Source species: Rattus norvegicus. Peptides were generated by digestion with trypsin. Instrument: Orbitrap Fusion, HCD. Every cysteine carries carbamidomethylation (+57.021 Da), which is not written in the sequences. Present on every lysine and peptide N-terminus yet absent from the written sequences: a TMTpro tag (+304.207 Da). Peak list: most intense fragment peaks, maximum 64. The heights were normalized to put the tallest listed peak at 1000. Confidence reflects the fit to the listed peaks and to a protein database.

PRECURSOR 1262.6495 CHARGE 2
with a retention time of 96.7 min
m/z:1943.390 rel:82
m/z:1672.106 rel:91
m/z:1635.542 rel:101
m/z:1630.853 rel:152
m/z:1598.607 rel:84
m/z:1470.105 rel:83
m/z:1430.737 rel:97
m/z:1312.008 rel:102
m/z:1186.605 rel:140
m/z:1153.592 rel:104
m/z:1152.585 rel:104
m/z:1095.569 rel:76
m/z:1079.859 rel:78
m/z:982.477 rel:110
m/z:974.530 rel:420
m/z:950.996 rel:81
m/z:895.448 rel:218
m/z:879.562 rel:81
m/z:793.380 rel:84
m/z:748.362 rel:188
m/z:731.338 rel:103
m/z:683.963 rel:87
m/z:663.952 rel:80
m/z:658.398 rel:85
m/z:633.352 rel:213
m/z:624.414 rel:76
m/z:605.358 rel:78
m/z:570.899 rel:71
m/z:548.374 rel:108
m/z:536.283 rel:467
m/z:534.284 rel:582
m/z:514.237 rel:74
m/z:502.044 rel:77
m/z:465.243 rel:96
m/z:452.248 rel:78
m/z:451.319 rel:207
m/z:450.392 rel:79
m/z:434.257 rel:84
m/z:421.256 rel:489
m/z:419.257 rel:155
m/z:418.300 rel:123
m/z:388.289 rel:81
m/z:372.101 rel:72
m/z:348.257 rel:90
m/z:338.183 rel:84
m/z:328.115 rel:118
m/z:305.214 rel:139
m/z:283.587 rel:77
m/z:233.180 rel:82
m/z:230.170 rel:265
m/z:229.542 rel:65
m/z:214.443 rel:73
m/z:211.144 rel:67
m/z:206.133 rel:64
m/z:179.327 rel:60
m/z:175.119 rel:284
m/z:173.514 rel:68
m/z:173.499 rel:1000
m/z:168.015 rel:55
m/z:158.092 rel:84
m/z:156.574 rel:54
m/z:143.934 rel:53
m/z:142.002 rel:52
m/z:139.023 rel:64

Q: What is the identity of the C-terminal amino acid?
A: Arginine, i.e. R.

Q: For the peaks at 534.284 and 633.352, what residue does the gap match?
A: Subtraction gives 99.068, which matches the residue mass of valine (V) (99.068).

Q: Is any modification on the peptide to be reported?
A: No reportable modification.

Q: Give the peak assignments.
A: 175.12 = y1, 421.26 = y3, 536.28 = y4, 748.36 = y6, 974.53 = y8, 1186.61 = y10, 419.26 = b1, 534.28 = b2, 633.35 = b3, 895.45 = b5, 982.48 = b6, 1095.57 = b7, 1152.59 = b8, 158.09 = y1-NH3, 731.34 = y6-NH3, 605.36 = a3, 211.14 = LP internal, 328.12 = PDD internal, 305.21 = intact tag, 1153.59 = b8 M+1

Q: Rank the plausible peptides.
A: NDVFDSLGVSPDLLPDDFVR (high, 99%)

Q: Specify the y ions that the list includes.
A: y1, y3, y4, y6, y8 and y10.

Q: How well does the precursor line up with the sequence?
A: A theoretical m/z of 1262.6482 puts the error at +1.1 ppm.

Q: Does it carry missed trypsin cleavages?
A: Zero.